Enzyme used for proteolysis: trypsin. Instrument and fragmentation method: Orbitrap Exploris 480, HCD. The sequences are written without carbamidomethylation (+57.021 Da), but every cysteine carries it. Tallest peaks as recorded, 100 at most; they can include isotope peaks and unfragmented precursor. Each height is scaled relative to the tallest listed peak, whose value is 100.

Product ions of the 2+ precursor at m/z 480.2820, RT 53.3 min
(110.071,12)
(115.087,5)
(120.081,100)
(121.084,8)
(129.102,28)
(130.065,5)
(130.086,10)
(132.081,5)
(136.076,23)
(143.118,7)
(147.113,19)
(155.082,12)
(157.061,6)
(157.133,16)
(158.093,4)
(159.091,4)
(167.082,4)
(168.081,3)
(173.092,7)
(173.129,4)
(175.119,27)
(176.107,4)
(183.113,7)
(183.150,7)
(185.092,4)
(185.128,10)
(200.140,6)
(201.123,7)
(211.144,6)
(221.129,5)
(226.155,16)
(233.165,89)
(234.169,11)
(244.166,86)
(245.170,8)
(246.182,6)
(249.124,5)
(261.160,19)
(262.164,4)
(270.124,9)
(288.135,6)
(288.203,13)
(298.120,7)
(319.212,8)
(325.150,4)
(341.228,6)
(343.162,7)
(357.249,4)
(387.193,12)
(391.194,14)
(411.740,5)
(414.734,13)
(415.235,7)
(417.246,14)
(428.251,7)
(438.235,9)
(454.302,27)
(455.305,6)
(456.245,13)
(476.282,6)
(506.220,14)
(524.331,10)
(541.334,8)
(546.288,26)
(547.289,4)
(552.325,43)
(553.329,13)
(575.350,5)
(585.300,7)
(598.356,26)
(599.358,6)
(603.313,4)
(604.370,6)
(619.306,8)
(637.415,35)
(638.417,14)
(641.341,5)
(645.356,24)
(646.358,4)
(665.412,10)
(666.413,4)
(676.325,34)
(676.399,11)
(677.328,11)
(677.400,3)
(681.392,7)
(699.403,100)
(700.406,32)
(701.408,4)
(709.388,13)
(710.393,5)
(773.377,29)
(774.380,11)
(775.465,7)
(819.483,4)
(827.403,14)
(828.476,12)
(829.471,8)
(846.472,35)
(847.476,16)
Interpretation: IFTGSPLPK, probability 99%
Mods: none
Chemical formula: C46H74N10O12
Calculated mass: 958.5488 Da
Share of listed intensity explained: 51%
Bonds covered: 8 of 8
Neutral mass: 958.549 Da
Identified fragments: {"120.081": "imm F", "121.084": "imm F M+1", "129.102": "y1-H2O+", "130.086": "y1-NH3+", "147.113": "y1+", "167.082": "int SP-H2O", "183.150": "int PL-CO", "185.092": "int SP", "211.144": "int PL", "221.129": "int FT-CO", "226.155": "y2-H2O+", "233.165": "a2+", "234.169": "a2+ M+1", "244.166": "y2+", "245.170": "y2+ M+1", "249.124": "int FT", "261.160": "b2+", "262.164": "b2+ M+1", "343.162": "int TGSP", "357.249": "y3+", "414.734": "y8-H2O++", "415.235": "y8-H2O++ M+1", "454.302": "y4+", "455.305": "y4+ M+1", "541.334": "y5+", "585.300": "b6-H2O+", "598.356": "y6+", "599.358": "y6+ M+1", "603.313": "b6+", "681.392": "y7-H2O+", "699.403": "y7+", "700.406": "y7+ M+1", "701.408": "y7+ M+2", "846.472": "y8+", "847.476": "y8+ M+1"}
Likely also present: ALRPNIPGIDSER (3+, m/z 479.93): y1+ 175.119, b2+ 185.128, b3+ 341.228, y3+ 391.194, y4+ 506.220, b5+ 552.325, y5+ 619.306, b6+ 665.412, y6+ 676.325, y7+ 773.377, b8+ 819.483